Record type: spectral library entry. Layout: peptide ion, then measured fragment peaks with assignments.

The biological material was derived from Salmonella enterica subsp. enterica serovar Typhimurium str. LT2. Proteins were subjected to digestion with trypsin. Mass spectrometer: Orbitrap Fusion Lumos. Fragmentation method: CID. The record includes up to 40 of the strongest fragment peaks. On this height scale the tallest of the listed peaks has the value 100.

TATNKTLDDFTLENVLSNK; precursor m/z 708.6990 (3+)
- 888.954;100 (b16^2+)
- 690.342;66
- 348.188;65 (y3)
- 832.413;58 (b15^2+)
- 803.426;47 (y7)
- 697.023;40
- 879.949;40 (b16-H2O^2+)
- 461.272;31 (y4)
- 652.331;30 (b12-H2O^2+)
- 674.383;29 (y6)
- 989.989;23
- 916.509;21 (y8)
- 604.794;21 (b11^2+)
- 725.857;20 (b13^2+)
- 661.336;18 (b12^2+)
- 696.692;18
- 932.470;17 (b17^2+)
- 823.907;16 (b15-NH3^2+)
- 1017.558;14 (y9)
- 595.789;14 (b11-H2O^2+)
- 977.005;14 (y17^2+ isotope)
- 962.494;14
- 823.408;13 (b15-H2O^2+)
- 923.965;11 (b17-NH3^2+)
- 572.294;11
- 783.382;11 (b14^2+ isotope)
- 976.501;10 (y17^2+)
- 786.401;10 (y7-NH3)
- 685.854;9
- 782.880;9 (b14^2+)
- 716.852;9 (b13-H2O^2+)
- 456.245;9 (internal-LENV)
- 989.491;9 (b18^2+)
- 1107.533;8 (b10)
- 554.270;8 (b10^2+)
- 923.466;8 (b17-H2O^2+)
- 692.004;8
- 980.981;8 (b18-NH3^2+)
- 560.341;8 (y5)
- 677.863;8
Chance of being right: 99%

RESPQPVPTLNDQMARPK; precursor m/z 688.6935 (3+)
- 598.294;100 (b5)
- 794.415;72 (b7)
- 635.832;70 (y11^2+)
- 1270.656;65 (y11)
- 910.956;29 (b16^2+)
- 959.471;18 (y8)
- 348.177;12 (b6^2+)
- 733.892;11 (y13^2+)
- 1253.634;10 (y11-NH3)
- 471.304;9 (y4)
- 602.344;8 (y5)
- 682.689;8 (precursor-H2O^3+)
- 1334.668;8 (b12)
- 627.321;8 (y11-NH3^2+)
- 397.711;8 (b7^2+)
- 845.429;7 (y7)
- 730.402;6 (y6)
- 373.183;6 (b3)
- 383.714;6
- 487.262;5
- 299.651;5 (b5^2+)
- 968.990;5
- 365.705;5 (y6^2+)
- 626.827;5 (y11-H2O^2+)
- 992.514;5 (b9)
- 1252.645;5 (y11-H2O)
- 541.261;5 (internal-PTLND)
- 922.403;5
- 766.420;5 (a7)
- 400.266;4 (y3)
- 244.165;4 (y2)
- 356.700;4
- 536.782;4 (y9^2+)
- 480.240;4 (y8^2+)
- 1072.555;4 (y9)
- 1105.598;3 (b10)
- 1173.602;3 (y10)
- 544.298;3 (b10-H2O^2+)
- 357.192;3 (y6-NH3^2+)
- 968.489;3
Chance of being right: 99%

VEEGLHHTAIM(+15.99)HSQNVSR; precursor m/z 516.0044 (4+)
- 611.633;100 (y16^3+)
- 605.629;52
- 654.647;35 (y17^3+)
- 500.004;20 (precursor-CH4SO^4+)
- 568.618;18 (y15^3+)
- 507.249;16
- 500.255;15 (precursor-CH4SO^4+ isotope)
- 229.118;15 (b2)
- 508.752;14
- 648.643;13
- 201.123;13 (a2)
- 508.501;12
- 506.999;11
- 499.751;7
- 495.752;6
- 562.949;6
- 495.502;6
- 499.501;6
- 599.625;5
- 562.615;5
- 504.251;5
- 630.311;4 (y11^2+)
- 466.230;4 (y12^3+)
- 590.300;4
- 579.788;4 (y10^2+)
- 502.747;3
- 502.496;3
- 504.001;3
- 511.501;3 (precursor-H2O^4+)
- 505.913;3
- 345.680;3 (y6^2+)
- 475.263;3 (y4)
- 642.639;3
- 603.321;3 (y5)
- 686.327;2 (b12^2+)
- 611.295;2
- 358.161;2 (b3)
- 454.474;2
- 601.629;2
- 698.841;2 (y12^2+)
Chance of being right: 98%